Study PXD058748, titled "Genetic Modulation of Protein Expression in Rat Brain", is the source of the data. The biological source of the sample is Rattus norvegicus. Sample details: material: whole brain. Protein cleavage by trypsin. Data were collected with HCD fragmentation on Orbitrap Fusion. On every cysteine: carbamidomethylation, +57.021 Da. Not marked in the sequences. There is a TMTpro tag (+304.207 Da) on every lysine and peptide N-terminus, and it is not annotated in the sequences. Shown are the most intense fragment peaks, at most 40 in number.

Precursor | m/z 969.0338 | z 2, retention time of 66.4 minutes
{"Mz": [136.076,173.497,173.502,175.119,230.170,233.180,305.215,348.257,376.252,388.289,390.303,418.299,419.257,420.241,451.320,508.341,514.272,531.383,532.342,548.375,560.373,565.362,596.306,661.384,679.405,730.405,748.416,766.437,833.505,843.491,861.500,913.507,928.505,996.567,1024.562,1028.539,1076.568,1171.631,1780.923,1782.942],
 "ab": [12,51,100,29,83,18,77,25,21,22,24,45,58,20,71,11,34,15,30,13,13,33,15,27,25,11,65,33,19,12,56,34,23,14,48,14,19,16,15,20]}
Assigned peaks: 451.320 -> y1, 565.362 -> y2, 679.405 -> y3, 766.437 -> y4, 913.507 -> y5, 1076.568 -> y6, 419.257 -> b1, 532.342 -> b2, 661.384 -> b3, 748.416 -> b4, 861.500 -> b5, 1024.562 -> b6, 1171.631 -> b7, 730.405 -> b4-H2O, 843.491 -> b5-H2O, 833.505 -> a5, 996.567 -> a6, 136.076 -> imm. Y, 305.215 -> whole tag
Best match: NLESLYFSNNK (0.99)
Calculated mass: 1936.0551 Da; Bond coverage: 10 of 10; Protein: Volume-regulated anion channel subunit LRRC8D (Lrrc8d, Q5U308); Protein positions: 707-717; Species: Rattus norvegicus